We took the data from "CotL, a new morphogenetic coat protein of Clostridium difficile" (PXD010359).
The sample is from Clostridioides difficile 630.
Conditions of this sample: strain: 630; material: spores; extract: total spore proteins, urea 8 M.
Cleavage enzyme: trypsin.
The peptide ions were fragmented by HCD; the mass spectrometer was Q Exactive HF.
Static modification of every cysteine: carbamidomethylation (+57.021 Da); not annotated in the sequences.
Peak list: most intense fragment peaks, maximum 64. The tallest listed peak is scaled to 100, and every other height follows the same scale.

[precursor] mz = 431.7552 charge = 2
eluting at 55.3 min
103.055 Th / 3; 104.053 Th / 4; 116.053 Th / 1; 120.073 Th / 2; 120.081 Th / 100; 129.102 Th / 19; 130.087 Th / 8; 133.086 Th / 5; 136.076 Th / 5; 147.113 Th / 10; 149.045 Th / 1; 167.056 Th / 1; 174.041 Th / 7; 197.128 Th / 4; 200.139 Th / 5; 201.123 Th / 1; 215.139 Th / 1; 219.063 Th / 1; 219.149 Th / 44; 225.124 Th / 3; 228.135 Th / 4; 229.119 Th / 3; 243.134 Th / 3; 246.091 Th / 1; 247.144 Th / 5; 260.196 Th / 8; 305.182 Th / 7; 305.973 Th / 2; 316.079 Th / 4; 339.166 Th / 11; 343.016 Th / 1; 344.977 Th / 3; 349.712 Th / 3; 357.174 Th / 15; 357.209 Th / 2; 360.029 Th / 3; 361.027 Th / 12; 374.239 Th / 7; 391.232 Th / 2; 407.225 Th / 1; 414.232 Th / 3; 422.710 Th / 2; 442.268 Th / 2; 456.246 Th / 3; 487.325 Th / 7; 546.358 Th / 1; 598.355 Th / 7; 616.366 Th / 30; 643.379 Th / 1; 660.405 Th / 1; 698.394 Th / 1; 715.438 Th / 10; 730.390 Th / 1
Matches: {"FVELNIK": 0.99}
Chemical formula: C41H67N9O11 | Theoretical neutral mass: 861.4960 Da | Precursor error: -0.2 ppm | Bonds covered: 6 of 6 | Protein: Indole pyruvate ferredoxin/flavodoxin oxidoreductase (iorB, Q181W6) | Protein positions: 174-180 | Residues the ladder does not order: none
Explained peaks: {"Imm-F": 120.081, "a2": 219.149, "y5": 616.366, "y1-H2O": 129.102, "int. ELN": 357.174, "int. ELN-H2O": 339.166, "y1": 147.113, "y6": 715.438, "y2": 260.196, "y1-NH3": 130.087, "y5-H2O": 598.355, "y3": 374.239, "y4": 487.325, "int. LN-CO": 200.139, "b2": 247.144, "int. LN": 228.135, "int. EL": 243.134, "y6-NH3++": 349.712, "int. EL-H2O": 225.124, "int. VELN": 456.246, "int. VE": 229.119, "y3-NH3": 357.209, "int. EL-CO": 215.139, "int. VE-CO": 201.123, "b6-H2O": 698.394}